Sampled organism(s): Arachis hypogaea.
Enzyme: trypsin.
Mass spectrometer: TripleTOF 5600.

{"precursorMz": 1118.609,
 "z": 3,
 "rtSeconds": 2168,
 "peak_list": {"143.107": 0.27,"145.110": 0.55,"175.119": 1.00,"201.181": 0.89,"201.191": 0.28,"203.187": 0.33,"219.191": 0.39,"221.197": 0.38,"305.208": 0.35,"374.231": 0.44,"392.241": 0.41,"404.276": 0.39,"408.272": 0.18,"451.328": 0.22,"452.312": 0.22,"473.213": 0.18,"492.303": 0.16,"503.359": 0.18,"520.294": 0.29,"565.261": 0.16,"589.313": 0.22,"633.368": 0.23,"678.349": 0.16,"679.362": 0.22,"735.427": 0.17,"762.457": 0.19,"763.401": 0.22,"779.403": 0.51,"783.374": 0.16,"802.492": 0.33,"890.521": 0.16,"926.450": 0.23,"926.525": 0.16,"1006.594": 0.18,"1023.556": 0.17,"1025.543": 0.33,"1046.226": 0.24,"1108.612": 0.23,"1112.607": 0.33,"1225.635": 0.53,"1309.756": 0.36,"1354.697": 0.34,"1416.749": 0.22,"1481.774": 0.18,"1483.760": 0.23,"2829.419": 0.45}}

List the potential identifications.
(+304.21)-SQLEK(+304.21)DEK(+304.21)EESLVFTLQFDR
Confidence: 99%

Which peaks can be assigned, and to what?
175.119 -> y1, 678.349 -> y5, 779.403 -> y6, 1025.543 -> y8, 1225.635 -> y10, 1354.697 -> y11, 1483.760 -> y12, 1481.774 -> y19^2, 392.241 -> b1, 520.294 -> b2, 1309.756 -> b6, 1108.612 -> b11^2, 492.303 -> a2, 1112.607 -> precursor-H2O^3

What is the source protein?
Tyrosinase copper-binding domain-containing protein (Ahy_A03g010959, A0A445DP80), residues 461 to 480 (shared; other genes: 1).